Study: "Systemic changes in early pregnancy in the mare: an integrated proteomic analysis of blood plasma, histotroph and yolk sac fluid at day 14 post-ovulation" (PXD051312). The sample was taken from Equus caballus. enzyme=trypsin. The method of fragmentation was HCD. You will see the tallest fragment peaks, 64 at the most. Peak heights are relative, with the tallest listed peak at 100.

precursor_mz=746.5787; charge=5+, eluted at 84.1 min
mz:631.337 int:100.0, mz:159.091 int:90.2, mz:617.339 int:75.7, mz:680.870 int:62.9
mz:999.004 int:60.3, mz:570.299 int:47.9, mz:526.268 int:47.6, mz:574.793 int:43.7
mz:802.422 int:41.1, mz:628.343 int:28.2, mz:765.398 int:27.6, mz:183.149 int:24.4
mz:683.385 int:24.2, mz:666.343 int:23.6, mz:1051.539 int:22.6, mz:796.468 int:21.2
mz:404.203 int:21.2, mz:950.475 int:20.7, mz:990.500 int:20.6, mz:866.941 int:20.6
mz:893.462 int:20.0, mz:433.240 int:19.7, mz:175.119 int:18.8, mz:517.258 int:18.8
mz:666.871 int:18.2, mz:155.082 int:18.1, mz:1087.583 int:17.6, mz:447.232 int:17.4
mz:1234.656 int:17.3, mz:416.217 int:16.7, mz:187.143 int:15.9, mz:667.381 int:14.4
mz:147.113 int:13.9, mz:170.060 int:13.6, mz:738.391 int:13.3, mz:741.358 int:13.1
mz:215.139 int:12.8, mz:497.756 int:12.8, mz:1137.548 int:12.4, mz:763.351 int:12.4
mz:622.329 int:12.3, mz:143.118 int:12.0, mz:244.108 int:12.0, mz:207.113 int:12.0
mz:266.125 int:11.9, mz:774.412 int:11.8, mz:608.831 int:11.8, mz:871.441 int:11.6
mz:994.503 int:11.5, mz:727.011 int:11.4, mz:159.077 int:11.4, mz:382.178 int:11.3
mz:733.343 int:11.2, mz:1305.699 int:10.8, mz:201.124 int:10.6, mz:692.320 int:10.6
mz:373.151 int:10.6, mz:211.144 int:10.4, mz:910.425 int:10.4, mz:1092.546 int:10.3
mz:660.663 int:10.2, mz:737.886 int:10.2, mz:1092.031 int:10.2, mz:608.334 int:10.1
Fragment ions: 147.113 (y1); 433.240 (y4); 570.299 (y5); 683.385 (y6); 796.468 (y7); 1087.583 (y9); 1234.656 (y10); 1305.699 (y11); 871.441 (y15^2+); 950.475 (y17^2+); 999.004 (y18^2+); 666.343 (y18^3+); 1092.031 (y20^2+); 628.343 (b6); 765.398 (b7); 893.462 (b8); 447.232 (b8^2+); 994.503 (b9); 497.756 (b9^2+); 1051.539 (b10); 526.268 (b10^2+); 574.793 (b11^2+); 631.337 (b12^2+); 680.870 (b13^2+); 802.422 (b15^2+); 866.941 (b16^2+); 416.217 (y4-NH3); 608.831 (y10-H2O^2+); 990.500 (y18-NH3^2+); 517.258 (b10-H2O^2+); 622.329 (b12-H2O^2+); 155.082 (int GP); 159.077 (int TG); 183.149 (int PI-CO); 211.144 (int PI); 244.108 (int WG); 266.125 (int HQ); 373.151 (int WGE); 382.178 (int AFY); 159.091 (imm. W)
Best hit: SGIRVDHQTGPIVWGEPGTNGQHAFYQLIHQGTK, probability 0.99
Modifications: none
Chemical formula: C166H250N50O49
Calculated monoisotopic mass: 3727.8608 Da
Error: -1.0 ppm
Explained intensity: 74%
Backbone bonds with an ion: 21 of 33
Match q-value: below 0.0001
Neutral mass: 3727.857 Da
Order not fixed by the main ion series: S1-D6, G18-T19, N20-H23, Y26-Q27, Q31-T33